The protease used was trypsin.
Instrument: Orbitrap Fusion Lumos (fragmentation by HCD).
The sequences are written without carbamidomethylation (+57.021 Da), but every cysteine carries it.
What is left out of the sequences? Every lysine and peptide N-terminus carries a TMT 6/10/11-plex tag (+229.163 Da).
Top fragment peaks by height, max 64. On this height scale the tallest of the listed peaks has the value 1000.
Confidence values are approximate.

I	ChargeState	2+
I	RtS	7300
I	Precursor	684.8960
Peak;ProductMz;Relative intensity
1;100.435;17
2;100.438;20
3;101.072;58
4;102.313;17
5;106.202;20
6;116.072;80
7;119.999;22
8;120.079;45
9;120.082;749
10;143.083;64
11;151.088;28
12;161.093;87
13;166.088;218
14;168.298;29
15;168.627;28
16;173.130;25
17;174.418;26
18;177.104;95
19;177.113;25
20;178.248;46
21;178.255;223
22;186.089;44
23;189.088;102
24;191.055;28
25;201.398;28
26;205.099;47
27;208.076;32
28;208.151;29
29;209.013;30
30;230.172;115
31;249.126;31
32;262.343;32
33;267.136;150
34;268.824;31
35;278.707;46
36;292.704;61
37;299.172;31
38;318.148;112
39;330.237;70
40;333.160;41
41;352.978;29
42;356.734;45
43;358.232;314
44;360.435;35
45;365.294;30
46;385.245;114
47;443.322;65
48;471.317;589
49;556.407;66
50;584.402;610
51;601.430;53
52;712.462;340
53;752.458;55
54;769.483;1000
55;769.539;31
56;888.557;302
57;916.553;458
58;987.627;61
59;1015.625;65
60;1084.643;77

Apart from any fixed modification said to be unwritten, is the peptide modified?
No, none.

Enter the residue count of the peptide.
It contains 10 residues.

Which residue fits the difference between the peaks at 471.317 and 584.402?
The residue mass of leucine or isoleucine (L/I) is 113.084, which matches the gap of 113.085.

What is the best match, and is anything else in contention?
QLIQGFVSTF
Confidence: near certain

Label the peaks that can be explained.
101.072 imm. Q, 120.082 imm. F, 161.093 internal ST-CO, 166.088 y1, 177.104 internal GF-CO, 186.089 internal QG, 189.088 internal ST, 205.099 internal GF, 230.172 cleaved tag, 249.126 y2-H2O, 267.136 y2, 299.172 internal IQG, 330.237 a1, 333.160 internal QGF, 358.232 b1, 443.322 a2, 471.317 b2, 556.407 a3, 584.402 b3, 712.462 b4, 752.458 b5-NH3, 769.483 b5, 888.557 a6, 916.553 b6, 987.627 a7, 1015.625 b7, 1084.643 b8-H2O

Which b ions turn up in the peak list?
b1, b2, b3, b4, b5, b6 and b7.